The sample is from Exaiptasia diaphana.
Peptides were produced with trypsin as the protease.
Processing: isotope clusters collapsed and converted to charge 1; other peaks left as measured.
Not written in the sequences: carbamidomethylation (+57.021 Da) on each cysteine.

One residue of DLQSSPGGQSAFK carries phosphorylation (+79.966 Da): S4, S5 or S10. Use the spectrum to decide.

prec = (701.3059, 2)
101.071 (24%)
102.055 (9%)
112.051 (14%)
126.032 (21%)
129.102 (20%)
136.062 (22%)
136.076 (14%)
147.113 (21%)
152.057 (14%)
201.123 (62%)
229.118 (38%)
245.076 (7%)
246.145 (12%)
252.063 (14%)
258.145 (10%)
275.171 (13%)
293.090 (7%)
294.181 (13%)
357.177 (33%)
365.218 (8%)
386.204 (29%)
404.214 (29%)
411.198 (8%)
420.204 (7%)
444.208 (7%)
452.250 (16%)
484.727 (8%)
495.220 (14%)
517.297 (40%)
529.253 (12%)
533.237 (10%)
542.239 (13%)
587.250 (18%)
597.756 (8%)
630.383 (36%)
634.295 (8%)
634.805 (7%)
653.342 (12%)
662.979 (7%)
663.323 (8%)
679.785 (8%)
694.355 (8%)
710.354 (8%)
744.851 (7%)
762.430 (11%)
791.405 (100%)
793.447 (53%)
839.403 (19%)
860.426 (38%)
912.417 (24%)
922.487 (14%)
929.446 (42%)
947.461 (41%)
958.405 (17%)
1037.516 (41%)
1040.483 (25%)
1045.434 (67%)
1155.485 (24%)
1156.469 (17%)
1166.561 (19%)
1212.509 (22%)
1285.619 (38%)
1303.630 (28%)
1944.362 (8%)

The observation of b4 at 444.208 and y9 at 958.405 is consistent with S5 and inconsistent with S4. y4 at 452.250, y7 at 694.355 and y8 at 791.405 will fit S5 but will not fit S10. The answer is S5, corresponding to DLQSS[Phospho]PGGQSAFK.

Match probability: 99%
Matched peaks: 147.11 -> y1, 294.18 -> y2, 365.22 -> y3, 452.25 -> y4, 694.36 -> y7, 791.41 -> y8, 958.41 -> y9, 1045.43 -> y10, 587.25 -> y11^2, 229.12 -> b2, 357.18 -> b3, 444.21 -> b4, 129.10 -> y1-18, 860.43 -> y9-98, 947.46 -> y10-98, 1155.49 -> y11-18, 1156.47 -> y11-17, 201.12 -> a2, 101.07 -> immonium Q